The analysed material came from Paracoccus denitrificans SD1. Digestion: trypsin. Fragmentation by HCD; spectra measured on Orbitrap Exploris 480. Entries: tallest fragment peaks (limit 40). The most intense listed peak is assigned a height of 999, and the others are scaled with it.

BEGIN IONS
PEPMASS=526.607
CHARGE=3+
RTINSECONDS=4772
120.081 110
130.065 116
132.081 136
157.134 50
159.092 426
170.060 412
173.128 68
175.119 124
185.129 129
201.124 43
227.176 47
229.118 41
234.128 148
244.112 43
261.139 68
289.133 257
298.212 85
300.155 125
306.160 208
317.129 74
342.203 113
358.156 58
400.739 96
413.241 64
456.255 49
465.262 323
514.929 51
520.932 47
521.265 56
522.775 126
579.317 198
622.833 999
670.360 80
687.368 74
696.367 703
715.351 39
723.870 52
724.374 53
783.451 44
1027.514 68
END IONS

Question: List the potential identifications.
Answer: WFSLDEINELRR
Match probability: 99%

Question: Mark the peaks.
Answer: 120.081 is immonium F; 159.092 is immonium W; 173.128 is internal-SL-CO; 175.119 is y1; 201.124 is internal-SL; 229.118 is internal-LD; 306.160 is a2; 400.739 is y6++; 456.255 is y7-H2O++; 465.262 is y7++; 520.932 is prec-NH3+++; 521.265 is prec-NH3+++ isotope; 522.775 is y8++; 579.317 is y9++; 622.833 is y10++; 670.360 is y5-NH3; 687.368 is y11-H2O++; 696.367 is y11++; 783.451 is y6-NH3; 1027.514 is y8-NH3

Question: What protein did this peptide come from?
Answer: Cobyrinic acid a,c-diamide synthase (Pden_2913, A1B653), residues 77 to 88.

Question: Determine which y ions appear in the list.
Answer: y1, y6, y7, y8, y9, y10 and y11.

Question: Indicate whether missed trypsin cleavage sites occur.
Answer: Total missed: 1 (after R11).